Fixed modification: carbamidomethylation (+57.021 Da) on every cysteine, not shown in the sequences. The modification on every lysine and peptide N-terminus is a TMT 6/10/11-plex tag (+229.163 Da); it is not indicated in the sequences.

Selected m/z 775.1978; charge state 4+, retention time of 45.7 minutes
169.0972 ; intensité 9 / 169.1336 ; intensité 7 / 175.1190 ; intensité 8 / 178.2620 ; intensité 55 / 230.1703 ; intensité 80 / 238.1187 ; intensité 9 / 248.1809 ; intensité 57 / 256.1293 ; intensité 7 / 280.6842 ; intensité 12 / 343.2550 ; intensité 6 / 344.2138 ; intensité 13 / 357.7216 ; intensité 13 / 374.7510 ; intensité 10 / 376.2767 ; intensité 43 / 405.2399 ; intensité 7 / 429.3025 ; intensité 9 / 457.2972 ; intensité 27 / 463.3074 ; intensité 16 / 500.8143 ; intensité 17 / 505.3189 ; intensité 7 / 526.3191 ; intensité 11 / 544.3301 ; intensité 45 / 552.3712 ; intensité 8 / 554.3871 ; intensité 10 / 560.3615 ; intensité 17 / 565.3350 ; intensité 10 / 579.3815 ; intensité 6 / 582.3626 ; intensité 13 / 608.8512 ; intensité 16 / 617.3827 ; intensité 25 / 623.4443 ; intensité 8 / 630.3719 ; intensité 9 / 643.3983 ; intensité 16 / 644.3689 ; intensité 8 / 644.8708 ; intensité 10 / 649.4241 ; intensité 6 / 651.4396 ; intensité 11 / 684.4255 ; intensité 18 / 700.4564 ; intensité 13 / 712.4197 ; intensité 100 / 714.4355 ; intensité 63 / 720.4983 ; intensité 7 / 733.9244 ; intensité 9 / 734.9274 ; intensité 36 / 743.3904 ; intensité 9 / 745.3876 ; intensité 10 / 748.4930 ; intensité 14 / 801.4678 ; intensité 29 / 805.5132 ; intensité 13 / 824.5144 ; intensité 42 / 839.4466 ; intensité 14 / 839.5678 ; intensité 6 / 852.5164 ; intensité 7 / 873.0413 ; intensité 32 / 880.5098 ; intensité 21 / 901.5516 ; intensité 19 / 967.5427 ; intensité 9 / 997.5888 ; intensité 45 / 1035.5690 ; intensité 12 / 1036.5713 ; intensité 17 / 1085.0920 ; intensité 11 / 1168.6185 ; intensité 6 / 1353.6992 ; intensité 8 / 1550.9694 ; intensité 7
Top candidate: NLSPAPASSNQGPPPKVPVSPGPSK (almost certain)
Molecular formula: C130[13C]12H232N33[15N]3O40
Error: +2.6 ppm
Backbone bonds with an ion: 18 of 24
Observed mass: 3096.762 Da
Order taken from the database: P4-A5, P6-A7, S9-N10, P15-V17, P18-V19
Fragment annotation:
169.10 → int. PA
230.17 → cleaved tag
238.12 → int. SPA-H2O
256.13 → int. SPA
280.68 → y3++
344.21 → b1
357.72 → y5++
376.28 → y1
429.30 → a2
457.30 → b2
463.31 → y2
526.32 → b3-H2O
544.33 → b3
552.37 → int. PPK
554.39 → int. PKV
560.36 → y3
582.36 → y13+++
617.38 → y4
649.42 → int. PPPK
651.44 → int. PPKV
684.43 → a5
712.42 → b5
714.44 → y5
748.49 → int. PPPKV
801.47 → y6
824.51 → y12++
852.52 → a7
873.04 → y13++
880.51 → b7
901.55 → y14++
967.54 → b8
997.59 → y8
1036.57 → b9-H2O
1168.62 → b10
1353.70 → b12
1550.97 → y11

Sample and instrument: The analysed material came from Cricetulus griseus. Conditions of this sample: tmt channels: CHO-K1-IgG cells, CHL-YN-IgG cells, lung tissue (triplicates); fraction: 12. The peptides result from digestion with trypsin. Instrument: Orbitrap Fusion Lumos; fragmentation: HCD.